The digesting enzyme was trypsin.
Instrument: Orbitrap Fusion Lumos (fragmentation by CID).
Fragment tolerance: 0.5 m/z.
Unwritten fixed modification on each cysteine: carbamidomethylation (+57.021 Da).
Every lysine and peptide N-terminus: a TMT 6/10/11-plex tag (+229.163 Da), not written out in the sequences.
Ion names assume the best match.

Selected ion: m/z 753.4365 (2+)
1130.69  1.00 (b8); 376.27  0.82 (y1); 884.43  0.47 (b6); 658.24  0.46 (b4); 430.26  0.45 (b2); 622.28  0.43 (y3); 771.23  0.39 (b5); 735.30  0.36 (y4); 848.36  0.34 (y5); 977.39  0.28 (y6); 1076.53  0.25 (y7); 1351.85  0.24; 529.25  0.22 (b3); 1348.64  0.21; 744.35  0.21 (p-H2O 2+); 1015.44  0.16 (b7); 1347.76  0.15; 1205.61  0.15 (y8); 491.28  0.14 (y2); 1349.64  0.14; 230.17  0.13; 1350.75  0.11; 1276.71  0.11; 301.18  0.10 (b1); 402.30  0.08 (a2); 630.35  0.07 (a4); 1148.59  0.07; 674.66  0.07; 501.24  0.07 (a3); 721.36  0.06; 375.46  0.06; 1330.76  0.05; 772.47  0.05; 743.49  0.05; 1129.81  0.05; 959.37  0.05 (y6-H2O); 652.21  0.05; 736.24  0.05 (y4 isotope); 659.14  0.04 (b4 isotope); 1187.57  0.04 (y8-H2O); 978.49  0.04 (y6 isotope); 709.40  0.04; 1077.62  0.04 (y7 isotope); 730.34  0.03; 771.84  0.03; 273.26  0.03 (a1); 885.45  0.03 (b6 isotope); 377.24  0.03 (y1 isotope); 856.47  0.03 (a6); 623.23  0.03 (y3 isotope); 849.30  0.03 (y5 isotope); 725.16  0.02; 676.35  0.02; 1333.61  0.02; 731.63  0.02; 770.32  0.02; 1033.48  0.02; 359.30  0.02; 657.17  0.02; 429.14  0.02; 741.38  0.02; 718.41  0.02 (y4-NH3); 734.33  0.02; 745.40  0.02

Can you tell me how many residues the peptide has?
Length: 9 residues.

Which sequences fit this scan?
AEVELIMDK
Estimated probability: 0.99
Other candidates: none in contention

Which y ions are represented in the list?
y1, y2, y3, y4, y5, y6, y7 and y8.